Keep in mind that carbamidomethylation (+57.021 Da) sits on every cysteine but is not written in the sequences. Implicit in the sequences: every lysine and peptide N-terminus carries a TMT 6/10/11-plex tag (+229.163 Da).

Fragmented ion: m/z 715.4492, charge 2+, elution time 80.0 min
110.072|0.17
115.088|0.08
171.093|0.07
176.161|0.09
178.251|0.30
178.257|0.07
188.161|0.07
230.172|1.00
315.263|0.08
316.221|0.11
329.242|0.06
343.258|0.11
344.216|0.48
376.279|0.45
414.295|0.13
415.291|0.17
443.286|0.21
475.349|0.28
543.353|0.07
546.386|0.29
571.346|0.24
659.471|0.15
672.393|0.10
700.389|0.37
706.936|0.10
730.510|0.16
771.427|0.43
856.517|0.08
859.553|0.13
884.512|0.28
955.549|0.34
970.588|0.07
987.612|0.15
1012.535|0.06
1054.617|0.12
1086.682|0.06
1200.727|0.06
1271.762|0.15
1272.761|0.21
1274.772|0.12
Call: NVQEALAVK [99%]
PTMs: only the fixed ones; Molecular formula: C58[13C]8H114N14[15N]2O18; Share of listed intensity explained: 76%; Backbone bonds with an ion: 8 of 8; Residues the ladder does not order: none
Fragment assignments: 230.172 cleaved tag; 344.216 b1; 376.279 y1; 771.427 b5; 700.389 b4; 955.549 b7; 546.386 y3; 884.512 b6; 475.349 y2; 571.346 b3; 443.286 b2; 415.291 a2; 730.510 y5; 987.612 y7; 659.471 y4; 859.553 y6; 1054.617 b8; 316.221 a1; 706.936 prec-NH3++; 672.393 a4; 856.517 a6; 543.353 a3; 970.588 y7-NH3; 1086.682 y8

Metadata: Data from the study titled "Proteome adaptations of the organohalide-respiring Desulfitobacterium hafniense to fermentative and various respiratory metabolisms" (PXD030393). In terms of species, the sample is from Desulfitobacterium hafniense DCB-2. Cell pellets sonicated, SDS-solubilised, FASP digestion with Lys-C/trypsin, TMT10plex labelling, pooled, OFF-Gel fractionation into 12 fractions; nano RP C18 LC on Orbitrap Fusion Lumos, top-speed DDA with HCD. The protease here was trypsin. Run on Orbitrap Fusion Lumos, fragmented with HCD.